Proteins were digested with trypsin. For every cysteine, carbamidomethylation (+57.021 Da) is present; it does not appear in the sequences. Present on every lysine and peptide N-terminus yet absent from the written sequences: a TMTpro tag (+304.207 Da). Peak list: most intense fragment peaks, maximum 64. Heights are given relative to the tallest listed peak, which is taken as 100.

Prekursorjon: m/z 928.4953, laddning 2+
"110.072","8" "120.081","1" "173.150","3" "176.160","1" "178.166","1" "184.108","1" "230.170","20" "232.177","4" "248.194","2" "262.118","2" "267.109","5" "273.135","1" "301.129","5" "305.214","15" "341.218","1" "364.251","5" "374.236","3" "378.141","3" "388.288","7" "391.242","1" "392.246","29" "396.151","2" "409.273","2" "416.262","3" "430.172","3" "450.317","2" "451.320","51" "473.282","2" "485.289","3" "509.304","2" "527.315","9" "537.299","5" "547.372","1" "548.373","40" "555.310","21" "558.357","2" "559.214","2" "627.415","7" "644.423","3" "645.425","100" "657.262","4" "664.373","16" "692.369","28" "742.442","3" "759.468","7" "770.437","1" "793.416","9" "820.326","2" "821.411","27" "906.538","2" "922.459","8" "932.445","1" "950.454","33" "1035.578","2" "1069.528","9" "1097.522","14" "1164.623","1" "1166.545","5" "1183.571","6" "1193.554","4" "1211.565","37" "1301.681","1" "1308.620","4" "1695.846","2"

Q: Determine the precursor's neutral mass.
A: Evaluating 2 × (m/z − 1.00728) gives 1854.976 Da.

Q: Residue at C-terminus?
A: K, that is, lysine.

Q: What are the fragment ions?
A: 451.32 is y1+ +K; 548.37 is y2+ +P; 645.43 is y3+ +P; 759.47 is y4+ +N; 906.54 is y5+ +F; 1035.58 is y6+ +E; 1164.62 is y7+ +E; 1301.68 is y8+ +H; 392.25 is b1+ +S; 555.31 is b2+ +Y; 692.37 is b3+ +H; 821.41 is b4+ +E; 950.45 is b5+ +E; 1097.52 is b6+ +F; 1211.57 is b7+ +N; 1308.62 is b8+ +P; 627.42 is y3-H2O+; 742.44 is y4-NH3+; 537.30 is b2-H2O+; 932.45 is b5-H2O+; 1193.55 is b7-H2O+; 364.25 is a1+; 527.32 is a2+; 664.37 is a3+; 793.42 is a4+; 922.46 is a5+; 1069.53 is a6+; 1183.57 is a7+; 262.12 is int. FN; 267.11 is int. HE; 273.14 is int. YH-CO; 301.13 is int. YH; 378.14 is int. HEE-H2O; 396.15 is int. HEE; 430.17 is int. YHE; 559.21 is int. YHEE; 110.07 is immonium H; 120.08 is immonium F; 305.21 is cleaved tag

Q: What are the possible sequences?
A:
- SYHEEFNPPK, probability 0.99

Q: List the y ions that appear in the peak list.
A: y1, y2, y3, y4, y5, y6, y7 and y8.

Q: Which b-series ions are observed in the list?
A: b1, b2, b3, b4, b5, b6, b7 and b8.

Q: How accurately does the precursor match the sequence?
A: m/z calculated: 928.4953. Resulting error: -0.1 ppm.